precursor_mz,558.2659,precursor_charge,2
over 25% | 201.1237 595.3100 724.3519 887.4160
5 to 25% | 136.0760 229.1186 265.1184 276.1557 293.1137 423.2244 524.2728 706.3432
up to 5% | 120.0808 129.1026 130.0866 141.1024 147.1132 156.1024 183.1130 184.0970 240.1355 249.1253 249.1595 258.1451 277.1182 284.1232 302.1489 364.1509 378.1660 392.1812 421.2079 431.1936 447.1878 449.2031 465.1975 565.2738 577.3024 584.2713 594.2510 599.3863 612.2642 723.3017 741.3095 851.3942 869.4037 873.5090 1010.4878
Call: DIYEATFEK, 99%
Mods: none
Mass error: -0.9 ppm
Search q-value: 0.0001
Taxon: Trichoplusia ni
Measured neutral mass: 1114.517 Da
Interpreted peaks: {"120.0808": "Imm-F", "129.1026": "y1-H2O", "130.0866": "y1-NH3", "136.0760": "Imm-Y", "147.1132": "y1", "201.1237": "a2", "229.1186": "b2", "249.1253": "internal TF", "258.1451": "y2-H2O", "265.1184": "internal YE-CO", "276.1557": "y2", "277.1182": "internal FE", "293.1137": "internal YE", "364.1509": "internal YEA", "378.1660": "internal TFE", "392.1812": "b3", "423.2244": "y3", "449.2031": "internal EATF", "465.1975": "internal YEAT", "524.2728": "y4", "577.3024": "y5-H2O", "595.3100": "y5", "706.3432": "y6-H2O", "724.3519": "y6", "869.4037": "y7-H2O", "887.4160": "y7"}

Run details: The study covers Spodoptera frugiperda and Trichoplusia ni. The sample: strain: High Five; material: cells; extract: tryptic peptides, high pH reversed-phase prefractionated; method: MaxQuant Andromeda peak list, HCD FTMS. Peptides were generated by digestion with trypsin. Charge deconvolution was applied to those fragments whose charge was readable.